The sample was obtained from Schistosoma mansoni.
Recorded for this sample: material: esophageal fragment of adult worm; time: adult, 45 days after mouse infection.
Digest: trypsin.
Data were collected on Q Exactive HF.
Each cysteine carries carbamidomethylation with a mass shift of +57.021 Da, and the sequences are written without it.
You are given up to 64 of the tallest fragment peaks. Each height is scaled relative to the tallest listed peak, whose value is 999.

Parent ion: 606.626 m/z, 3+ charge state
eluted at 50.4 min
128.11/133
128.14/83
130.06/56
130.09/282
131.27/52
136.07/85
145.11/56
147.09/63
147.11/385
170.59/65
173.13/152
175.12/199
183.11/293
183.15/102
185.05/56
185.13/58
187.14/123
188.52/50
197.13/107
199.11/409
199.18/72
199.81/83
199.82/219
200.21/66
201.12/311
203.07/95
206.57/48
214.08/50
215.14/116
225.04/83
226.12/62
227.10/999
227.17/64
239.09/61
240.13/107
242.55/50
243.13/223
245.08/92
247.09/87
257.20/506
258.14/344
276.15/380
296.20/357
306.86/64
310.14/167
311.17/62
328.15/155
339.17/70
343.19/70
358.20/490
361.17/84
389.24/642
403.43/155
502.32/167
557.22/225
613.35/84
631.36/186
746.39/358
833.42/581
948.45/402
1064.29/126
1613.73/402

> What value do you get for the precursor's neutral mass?
1816.856 Da, where the mass equals 3 times (m/z − 1.00728).

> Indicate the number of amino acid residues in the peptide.
16 residues.

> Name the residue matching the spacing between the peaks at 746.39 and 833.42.
Observed difference: 87.03. Matching residue: serine (S). Residue mass: 87.03.

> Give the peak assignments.
147.11 (y1 +K), 276.15 (y2 +E), 389.24 (y3 +L), 502.32 (y4 +I), 631.36 (y5 +E), 746.39 (y6 +D), 833.42 (y7 +S), 948.45 (y8 +D), 201.12 (b2 +VT), 130.09 (y1-NH3), 258.14 (y2-H2O), 613.35 (y5-H2O), 183.11 (b2-H2O), 296.20 (b3-H2O), 173.13 (a2), 185.05 (int. DS-H2O), 187.14 (int. TI-CO), 197.13 (int. TI-H2O), 199.11 (int. PE-CO), 199.18 (int. IL-CO), 203.07 (int. DS), 215.14 (int. TI), 227.10 (int. PE), 227.17 (int. IL), 243.13 (int. EI), 245.08 (int. DE), 310.14 (int. PET-H2O), 328.15 (int. PET), 557.22 (int. PETND)

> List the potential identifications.
VTIPETNDDSDEILEK (confidence 99%)

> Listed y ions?
y1, y2, y3, y4, y5, y6, y7 and y8.

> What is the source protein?
200-kDa GPI-anchored surface glycoprotein (A0A3Q0KCT5), residues 1598 to 1613; it is shared, with other genes numbering 1.